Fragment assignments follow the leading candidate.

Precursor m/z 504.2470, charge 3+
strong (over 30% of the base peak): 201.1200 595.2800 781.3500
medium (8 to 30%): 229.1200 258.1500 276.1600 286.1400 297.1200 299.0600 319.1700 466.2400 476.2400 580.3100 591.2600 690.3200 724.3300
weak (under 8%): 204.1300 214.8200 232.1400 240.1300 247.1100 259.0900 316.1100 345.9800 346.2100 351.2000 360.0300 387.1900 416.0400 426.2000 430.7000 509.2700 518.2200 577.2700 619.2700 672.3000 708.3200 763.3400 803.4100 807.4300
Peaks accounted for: 591.26 y5, 690.32 y6, 476.24 y4, 286.14 VDA internal, 258.15 y2-H2O, 276.16 y2, 387.19 y3-H2O, 708.32 b6, 803.41 y7, 518.22 b4-H2O, 619.27 b5-H2O
Possible identities: {"EDKYTALVDAEEK": "90%"}
Modified residues: none | Molecular formula: C65H103N15O26 | Precursor mass error: -0.5 ppm | Intensity explained: 22% | Cleavages seen: 5 of 12 | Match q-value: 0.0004 | Neutral mass: 1509.719 Da | Peptide ends: one end was not made by the enzyme | Residues whose order the peaks leave open: E1-A6, A10-E11, E12-K13

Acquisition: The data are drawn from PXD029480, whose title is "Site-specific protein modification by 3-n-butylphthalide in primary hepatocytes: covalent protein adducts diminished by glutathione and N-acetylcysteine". Sample source (organism): Rattus norvegicus. Cleavage enzyme: trypsin. The measurements were made on Q Exactive HF-X.